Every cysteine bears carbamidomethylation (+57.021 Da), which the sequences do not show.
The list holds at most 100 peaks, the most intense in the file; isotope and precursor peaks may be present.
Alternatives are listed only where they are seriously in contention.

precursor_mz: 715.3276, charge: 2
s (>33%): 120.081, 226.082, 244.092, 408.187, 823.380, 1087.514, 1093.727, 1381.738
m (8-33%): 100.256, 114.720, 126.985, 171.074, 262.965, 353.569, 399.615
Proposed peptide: ENVTYPAETDYK 90%
PTMs: none; Molecular formula: C63H92N14O24; Theoretical neutral mass: 1428.6409 Da; Error: -0.2 ppm; Share of listed intensity explained: 39%; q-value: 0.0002; From protein: MEROPS peptidase family M16 (Fjoh_3941, A5FCX5); Species: Flavobacterium johnsoniae; Residues whose order the peaks leave open: E1-N2, T4-Y5, P6-K12
Fragment assignments: 823.380 = y7, 1087.514 = y9, 226.082 = b2-H2O, 244.092 = b2

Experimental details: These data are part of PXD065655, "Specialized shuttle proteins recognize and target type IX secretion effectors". Organism of origin: Flavobacterium johnsoniae. Conditions of this sample: strain: CJ1827 (streptomycin-resistant derivative of ATCC 17061); material: cell lysate; medium: Casitone Yeast Extract (CYE); extract: anti-GFP co-immunoprecipitation after DSSO cross-linking. The protease here was trypsin. Instrument: Q Exactive Plus. The peak lists were processed by MaxQuant, which moves fragments of known charge to their 1+ m/z.